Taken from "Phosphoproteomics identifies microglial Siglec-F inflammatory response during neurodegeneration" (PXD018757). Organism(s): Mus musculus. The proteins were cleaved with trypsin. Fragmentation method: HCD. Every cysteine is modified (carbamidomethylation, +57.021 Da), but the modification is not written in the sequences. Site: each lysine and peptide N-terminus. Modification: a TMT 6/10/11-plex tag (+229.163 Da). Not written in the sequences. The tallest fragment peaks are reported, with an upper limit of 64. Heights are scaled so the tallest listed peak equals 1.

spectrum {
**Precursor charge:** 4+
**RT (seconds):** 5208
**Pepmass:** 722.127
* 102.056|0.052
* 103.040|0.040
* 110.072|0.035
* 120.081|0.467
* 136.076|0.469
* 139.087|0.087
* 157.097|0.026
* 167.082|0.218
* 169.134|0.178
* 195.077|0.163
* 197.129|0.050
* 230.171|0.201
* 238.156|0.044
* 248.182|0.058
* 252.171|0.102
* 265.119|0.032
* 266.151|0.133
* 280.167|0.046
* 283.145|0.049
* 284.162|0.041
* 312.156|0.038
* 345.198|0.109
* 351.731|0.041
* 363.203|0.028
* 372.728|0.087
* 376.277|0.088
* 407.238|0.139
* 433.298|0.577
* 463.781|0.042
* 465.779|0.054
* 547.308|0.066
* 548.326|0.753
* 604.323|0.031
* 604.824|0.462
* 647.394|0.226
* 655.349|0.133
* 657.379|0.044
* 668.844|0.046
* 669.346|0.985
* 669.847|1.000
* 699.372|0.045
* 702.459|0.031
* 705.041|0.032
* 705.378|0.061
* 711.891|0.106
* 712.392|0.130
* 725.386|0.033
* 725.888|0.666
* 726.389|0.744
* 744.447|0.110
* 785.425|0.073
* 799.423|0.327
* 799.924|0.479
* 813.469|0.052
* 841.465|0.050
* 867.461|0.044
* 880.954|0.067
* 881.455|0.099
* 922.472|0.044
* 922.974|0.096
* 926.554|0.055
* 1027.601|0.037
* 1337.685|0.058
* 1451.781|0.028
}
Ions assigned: 102.056 is Imm-E, 120.081 is Imm-F, 136.076 is Imm-Y, 169.134 is PV-CO internal, 197.129 is PV internal, 230.171 is tag ion, 265.119 is YT internal, 266.151 is y(3)-NH3++, 312.156 is PVD internal, 345.198 is b(1), 351.731 is b(2)++, 372.728 is y(5)++, 376.277 is y(1), 407.238 is y(6)-H3PO4++, 433.298 is y(2), 463.781 is y(7)-H3PO4++, 465.779 is b(4)++, 547.308 is b(5)++, 548.326 is y(3), 604.824 is b(6)++, 647.394 is y(4), 669.346 is b(7)++, 669.847 is b(7)++ 13C, 702.459 is b(2), 725.888 is b(8)++, 726.389 is b(8)++ 13C, 744.447 is y(5), 799.423 is b(9)++, 799.924 is b(9)++ 13C, 813.469 is y(6)-H3PO4, 880.954 is b(10)++, 881.455 is b(10)++ 13C, 922.472 is b(11)-H2O++, 922.974 is b(11)-H2O++ 13C, 926.554 is y(7)-H3PO4, 1027.601 is y(8)-H3PO4, 1337.685 is b(7)
Peptide matches:
* DKPMYDEIFYTLS[Phospho]PVDGK | 0.99
Chemical formula: C121[13C]12H205N23[15N]3O40PS
Cleavages seen: 14 of 17
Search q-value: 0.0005
Protein's organism: Mus musculus
Observed mass: 2884.479 Da
Stretches of unproven order: P3-M4, T11-S13